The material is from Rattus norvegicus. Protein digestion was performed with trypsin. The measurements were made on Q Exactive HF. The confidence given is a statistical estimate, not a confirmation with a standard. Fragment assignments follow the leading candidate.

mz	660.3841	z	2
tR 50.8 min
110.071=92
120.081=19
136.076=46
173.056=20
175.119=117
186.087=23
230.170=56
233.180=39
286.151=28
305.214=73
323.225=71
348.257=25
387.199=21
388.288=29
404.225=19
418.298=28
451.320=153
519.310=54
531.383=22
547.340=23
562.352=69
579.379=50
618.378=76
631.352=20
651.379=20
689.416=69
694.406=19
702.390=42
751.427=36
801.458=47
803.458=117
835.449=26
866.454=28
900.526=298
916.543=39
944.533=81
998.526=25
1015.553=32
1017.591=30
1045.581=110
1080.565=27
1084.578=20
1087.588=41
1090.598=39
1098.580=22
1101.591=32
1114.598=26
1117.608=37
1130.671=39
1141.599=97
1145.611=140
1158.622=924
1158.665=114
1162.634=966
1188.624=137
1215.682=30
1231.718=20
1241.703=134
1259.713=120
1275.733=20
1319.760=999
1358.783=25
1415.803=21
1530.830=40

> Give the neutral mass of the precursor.
1318.754 Da, the result of (m/z minus 1.00728) times 2.

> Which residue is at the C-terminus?
Arginine (R).

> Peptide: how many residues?
Peptide length = 9 residues.

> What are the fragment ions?
175.12 is y1 +R | 404.23 is y3 +TQ | 631.35 is y5 +NL | 702.39 is y6 +A | 801.46 is y7 +V | 900.53 is y8 +V | 519.31 is b2 +(tmtpro)-DV | 618.38 is b3 +V | 689.42 is b4 +A | 803.46 is b5 +N | 916.54 is b6 +L | 1017.59 is b7 +T | 286.15 is y2-NH3 | 387.20 is y3-NH3 | 651.38 is p-H2O 2+ | 1319.76 is p | 305.21 is whole tag

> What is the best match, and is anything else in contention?
(tmtpro)-DVVANLTQR
Certainty: firm

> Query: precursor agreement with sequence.
+0.5 ppm, based on a calculated m/z of 660.3838.

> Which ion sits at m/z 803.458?
mz=803.458; ion=b5; description=the first 5 residues (DVVAN), charge 1+

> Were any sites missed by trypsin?
Missed sites: 0.

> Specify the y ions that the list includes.
y1, y3, y5, y6, y7 and y8.